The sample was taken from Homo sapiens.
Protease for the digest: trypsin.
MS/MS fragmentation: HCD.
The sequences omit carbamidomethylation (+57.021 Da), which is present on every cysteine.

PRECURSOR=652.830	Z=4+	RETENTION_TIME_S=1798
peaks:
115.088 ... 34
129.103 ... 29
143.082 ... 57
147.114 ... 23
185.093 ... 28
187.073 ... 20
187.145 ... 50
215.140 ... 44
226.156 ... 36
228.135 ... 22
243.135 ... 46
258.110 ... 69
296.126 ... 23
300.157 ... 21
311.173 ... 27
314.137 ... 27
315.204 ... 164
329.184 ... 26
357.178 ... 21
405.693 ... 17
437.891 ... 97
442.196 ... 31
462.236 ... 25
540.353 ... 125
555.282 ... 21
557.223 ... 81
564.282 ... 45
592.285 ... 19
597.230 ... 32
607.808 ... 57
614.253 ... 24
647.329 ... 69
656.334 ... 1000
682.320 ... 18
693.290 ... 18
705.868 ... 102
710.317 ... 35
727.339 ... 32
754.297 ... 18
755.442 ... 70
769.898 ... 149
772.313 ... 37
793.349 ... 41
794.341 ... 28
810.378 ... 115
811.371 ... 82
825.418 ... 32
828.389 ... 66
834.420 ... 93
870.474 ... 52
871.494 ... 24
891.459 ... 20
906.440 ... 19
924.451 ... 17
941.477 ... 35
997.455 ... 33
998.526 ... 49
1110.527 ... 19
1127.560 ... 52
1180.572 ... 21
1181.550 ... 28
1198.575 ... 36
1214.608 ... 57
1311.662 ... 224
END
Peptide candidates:
1. AAENGNGLTLEGAVPSEQDSQPKPAK - near certain, 99%
Monoisotopic mass: 2607.2776 Da
Intensity explained: 86%
Residues whose order the peaks leave open: E3-G7, G12-A13, S16-E17, S20-Q21, P22-K23, P24-A25
Peak identities: a2 at 115.088, y1-H2O at 129.103, b2 at 143.082, y1 at 147.114, int. PS at 185.093, int. EG at 187.073, int. LT-CO at 187.145, int. LT at 215.140, int. PK at 226.156, int. GAV at 228.135, int. LE at 243.135, int. EQ at 258.110, int. PSE-H2O at 296.126, int. LEG at 300.157, int. PSE at 314.137, y3 at 315.204, int. EGAV at 357.178, y12+++ at 437.891, int. PSEQ at 442.196, y5 at 540.353, y10-H2O++ at 555.282, int. PSEQD at 557.223, b7-NH3 at 597.230, y11++ at 607.808, b7 at 614.253, y12-H2O++ at 647.329, y12++ at 656.334, y13++ at 705.868, b8-NH3 at 710.317, b8 at 727.339, y7 at 755.442, y15++ at 769.898, b9-H2O at 810.378, y16-H2O++ at 825.418, b9 at 828.389, y16++ at 834.420, y8 at 870.474, b10-NH3 at 924.451, b10 at 941.477, y9 at 998.526, b13-H2O at 1180.572, b13-NH3 at 1181.550, b13 at 1198.575, y11 at 1214.608, y12 at 1311.662